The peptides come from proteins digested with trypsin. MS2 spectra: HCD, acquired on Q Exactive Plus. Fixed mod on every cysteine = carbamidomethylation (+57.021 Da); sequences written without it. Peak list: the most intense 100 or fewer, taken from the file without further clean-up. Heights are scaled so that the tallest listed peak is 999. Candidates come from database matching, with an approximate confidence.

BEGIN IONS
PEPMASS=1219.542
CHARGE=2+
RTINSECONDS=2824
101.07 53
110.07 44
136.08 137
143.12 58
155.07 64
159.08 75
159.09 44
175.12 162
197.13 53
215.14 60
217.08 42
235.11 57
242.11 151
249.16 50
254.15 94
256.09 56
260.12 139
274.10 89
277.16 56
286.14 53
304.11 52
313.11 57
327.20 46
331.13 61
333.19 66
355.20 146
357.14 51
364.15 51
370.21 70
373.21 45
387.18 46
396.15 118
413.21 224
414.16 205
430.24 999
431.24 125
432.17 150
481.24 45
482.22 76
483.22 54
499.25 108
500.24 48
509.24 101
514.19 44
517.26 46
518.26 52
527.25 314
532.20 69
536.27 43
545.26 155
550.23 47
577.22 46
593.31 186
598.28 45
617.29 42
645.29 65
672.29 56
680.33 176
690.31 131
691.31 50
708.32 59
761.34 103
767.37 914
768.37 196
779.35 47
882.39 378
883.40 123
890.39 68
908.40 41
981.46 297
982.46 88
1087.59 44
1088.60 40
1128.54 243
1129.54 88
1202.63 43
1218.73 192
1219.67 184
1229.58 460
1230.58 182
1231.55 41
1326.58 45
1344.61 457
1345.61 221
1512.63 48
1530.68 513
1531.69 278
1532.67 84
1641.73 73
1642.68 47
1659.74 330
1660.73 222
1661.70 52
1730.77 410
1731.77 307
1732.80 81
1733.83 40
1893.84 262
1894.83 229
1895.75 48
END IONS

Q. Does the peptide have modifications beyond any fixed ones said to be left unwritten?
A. None to report.

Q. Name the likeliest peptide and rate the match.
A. GDTGTLYAEWDTFVDSSYPGTR, high

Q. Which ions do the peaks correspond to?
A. immonium Y = 136.08 | int TG = 159.08 | immonium W = 159.09 | y1+ = 175.12 | int TL-H2O = 197.13 | int TL = 215.14 | int DT = 217.08 | int YA = 235.11 | int TGT-H2O = 242.11 | int LY-CO = 249.16 | b3-H2O+ = 256.09 | int TGT = 260.12 | b3+ = 274.10 | int LY = 277.16 | b4-H2O+ = 313.11 | b4+ = 331.13 | y3+ = 333.19 | int YAE = 364.15 | int TGTL = 373.21 | y4-NH3+ = 413.21 | b5-H2O+ = 414.16 | y4+ = 430.24 | y4+ isotope = 431.24 | b5+ = 432.17 | a6+ = 517.26 | b6-H2O+ = 527.25 | int EWDT = 532.20 | b6+ = 545.26 | int YAEW = 550.23 | y5+ = 593.31 | y6+ = 680.33 | b7-H2O+ = 690.31 | b7-H2O+ isotope = 691.31 | b7+ = 708.32 | b8-H2O+ = 761.34 | y7+ = 767.37 | y7+ isotope = 768.37 | b8+ = 779.35 | y8+ = 882.39 | y8+ isotope = 883.40 | b9-H2O+ = 890.39 | b9+ = 908.40 | y9+ = 981.46 | y9+ isotope = 982.46 | y10+ = 1128.54 | y10+ isotope = 1129.54 | y11+ = 1229.58 | y11+ isotope = 1230.58 | y12-H2O+ = 1326.58 | y12+ = 1344.61 | y12+ isotope = 1345.61 | y13+ = 1530.68 | y13+ isotope = 1531.69 | y14-H2O+ = 1641.73 | y14+ = 1659.74 | y14+ isotope = 1660.73 | y15+ = 1730.77 | y15+ isotope = 1731.77 | y16+ = 1893.84 | y16+ isotope = 1894.83

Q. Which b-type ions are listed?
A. b3, b4, b5, b6, b7, b8 and b9.

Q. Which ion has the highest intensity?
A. It is y4+ at m/z 430.24: the last 4 residues (PGTR), charge 1+.

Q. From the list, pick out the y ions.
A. y1, y3, y4, y5, y6, y7, y8, y9, y10, y11, y12, y13, y14, y15 and y16.

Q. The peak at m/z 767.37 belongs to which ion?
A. m/z 767.37 is due to y7+, that is, the last 7 residues (SSYPGTR), charge 1+.